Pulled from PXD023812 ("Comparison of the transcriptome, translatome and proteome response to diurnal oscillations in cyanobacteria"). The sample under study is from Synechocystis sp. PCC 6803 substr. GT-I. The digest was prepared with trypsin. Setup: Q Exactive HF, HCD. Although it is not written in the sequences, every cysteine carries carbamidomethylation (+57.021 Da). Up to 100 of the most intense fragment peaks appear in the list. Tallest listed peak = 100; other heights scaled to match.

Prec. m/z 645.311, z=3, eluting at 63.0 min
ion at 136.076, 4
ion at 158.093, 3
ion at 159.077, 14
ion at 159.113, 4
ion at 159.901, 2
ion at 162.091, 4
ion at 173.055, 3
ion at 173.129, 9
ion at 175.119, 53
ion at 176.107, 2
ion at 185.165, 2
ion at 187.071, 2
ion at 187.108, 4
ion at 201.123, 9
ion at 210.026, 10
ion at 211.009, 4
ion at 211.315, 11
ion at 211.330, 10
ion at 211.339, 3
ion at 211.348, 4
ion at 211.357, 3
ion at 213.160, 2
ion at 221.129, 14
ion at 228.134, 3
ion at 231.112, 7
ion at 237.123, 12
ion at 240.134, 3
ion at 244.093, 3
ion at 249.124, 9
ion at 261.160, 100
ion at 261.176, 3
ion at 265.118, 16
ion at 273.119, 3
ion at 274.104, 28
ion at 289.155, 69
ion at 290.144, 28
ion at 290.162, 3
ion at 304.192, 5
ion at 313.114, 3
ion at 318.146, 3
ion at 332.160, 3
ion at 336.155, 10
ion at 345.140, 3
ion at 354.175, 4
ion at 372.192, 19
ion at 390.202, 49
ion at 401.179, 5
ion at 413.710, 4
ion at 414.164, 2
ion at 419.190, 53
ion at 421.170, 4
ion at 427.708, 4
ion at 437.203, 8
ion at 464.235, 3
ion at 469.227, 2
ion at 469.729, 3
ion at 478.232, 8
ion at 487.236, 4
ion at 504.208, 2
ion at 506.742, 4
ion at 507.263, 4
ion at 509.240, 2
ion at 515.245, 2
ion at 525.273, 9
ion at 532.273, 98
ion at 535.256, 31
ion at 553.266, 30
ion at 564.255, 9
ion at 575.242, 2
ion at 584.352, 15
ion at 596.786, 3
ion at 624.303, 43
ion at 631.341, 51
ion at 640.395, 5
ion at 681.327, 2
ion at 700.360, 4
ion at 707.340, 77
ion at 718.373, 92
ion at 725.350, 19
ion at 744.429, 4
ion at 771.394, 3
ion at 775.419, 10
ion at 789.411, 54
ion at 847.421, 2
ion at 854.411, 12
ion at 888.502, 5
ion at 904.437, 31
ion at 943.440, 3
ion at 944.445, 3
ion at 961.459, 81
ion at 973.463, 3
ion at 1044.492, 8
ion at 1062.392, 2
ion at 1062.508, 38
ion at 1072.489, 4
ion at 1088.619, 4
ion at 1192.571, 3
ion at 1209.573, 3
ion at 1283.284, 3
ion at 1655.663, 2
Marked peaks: y1 = 175.12; y2 = 290.14; y3 = 419.19; y4 = 532.27; y5 = 631.34; y6 = 718.37; y7 = 789.41; y8 = 904.44; y9 = 961.46; y10 = 1062.51; y11 = 1209.57; b2 = 289.16; b3 = 390.20; b4 = 553.27; b5 = 624.30; b6 = 725.35; b8 = 973.46; y1-17 = 158.09; y2-17 = 273.12; y3-18 = 401.18; y4-17 = 515.25; y6-18 = 700.36; y7-18 = 771.39; y9-18 = 943.44; y10-18 = 1044.49; b3-18 = 372.19; b4-18 = 535.26; b6-18 = 707.34; b7-18 = 854.41; a1 = 162.09; a2 = 261.16; a4 = 525.27; internal-TG = 159.08; internal-SV-28 = 159.11; internal-GD = 173.06; internal-VT-28 = 173.13; internal-VL-28 = 185.17; internal-DA = 187.07; internal-SV = 187.11; internal-VT = 201.12; internal-VL = 213.16; internal-TF-28 = 221.13; internal-TF-18 = 231.11; internal-TY-28 = 237.12; internal-GDA = 244.09; internal-TF = 249.12; internal-TY = 265.12; internal-TGD = 274.10; internal-TYA-18 = 318.15; internal-TYA = 336.16; internal-TGDA = 345.14; internal-FTGD = 421.17; internal-TYAT = 437.20; imm. Y = 136.08; y9-18 iso1 = 944.45
Ranked matches:
  (+26)-YVTYATFTGDASVLEDR 90%
Modified residues: an acetaldehyde adduct on the N-terminus
Explained intensity: 87%
Cleavages seen: 15 of 16
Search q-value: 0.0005
Organism: Synechocystis sp.
Residues whose order the peaks leave open: Y1-V2